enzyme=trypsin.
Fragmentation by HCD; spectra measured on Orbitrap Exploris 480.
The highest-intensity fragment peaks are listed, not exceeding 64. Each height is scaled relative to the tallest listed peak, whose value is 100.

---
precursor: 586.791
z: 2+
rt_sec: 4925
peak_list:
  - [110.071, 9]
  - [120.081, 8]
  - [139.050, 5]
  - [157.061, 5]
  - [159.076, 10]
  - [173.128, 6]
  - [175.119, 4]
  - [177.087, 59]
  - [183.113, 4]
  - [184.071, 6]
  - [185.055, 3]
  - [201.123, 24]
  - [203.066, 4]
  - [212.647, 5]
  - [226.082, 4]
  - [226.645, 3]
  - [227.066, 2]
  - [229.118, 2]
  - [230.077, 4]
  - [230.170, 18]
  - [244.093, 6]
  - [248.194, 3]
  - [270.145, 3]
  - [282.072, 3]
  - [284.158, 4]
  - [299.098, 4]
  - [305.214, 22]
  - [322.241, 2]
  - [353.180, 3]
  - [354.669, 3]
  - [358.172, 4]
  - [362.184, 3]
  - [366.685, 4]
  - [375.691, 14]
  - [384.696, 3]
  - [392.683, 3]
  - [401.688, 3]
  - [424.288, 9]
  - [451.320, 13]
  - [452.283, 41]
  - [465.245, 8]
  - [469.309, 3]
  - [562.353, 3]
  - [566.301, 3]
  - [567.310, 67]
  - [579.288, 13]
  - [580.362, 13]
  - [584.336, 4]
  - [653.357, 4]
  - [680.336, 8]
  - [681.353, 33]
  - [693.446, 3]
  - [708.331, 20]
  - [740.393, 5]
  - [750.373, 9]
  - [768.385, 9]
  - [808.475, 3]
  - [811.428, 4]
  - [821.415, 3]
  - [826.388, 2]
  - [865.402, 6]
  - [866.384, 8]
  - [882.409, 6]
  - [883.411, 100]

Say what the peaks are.
b5+ 883.411
b2+ 567.310
y2+ 177.087
b1+ 452.283
b3+ 681.353
internal LS 201.123
cleaved tag 305.214
y2-H2O+ 159.076
b4-H2O+ 750.373
a1+ 424.288
b4+ 768.385
imm F 120.081
b5-NH3+ 866.384
internal LS-CO 173.128
b5-H2O+ 865.402
a4+ 740.393
internal SD 203.066
a3+ 653.357
internal LS-H2O 183.113
internal DN 230.077
internal SD-H2O 185.055
internal DL 229.118

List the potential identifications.
[+304.2071]-FDNSDLSA
Reliability: firm
Probable second peptide in the scan: [+304.2071]-C[+57.0215]NELQDIEK[+304.2071] [z=3] - y1+ 451.320, b2+ 579.288, y2+ 580.362, y3+ 693.446, b3+ 708.331, y4+ 808.475, b4+ 821.415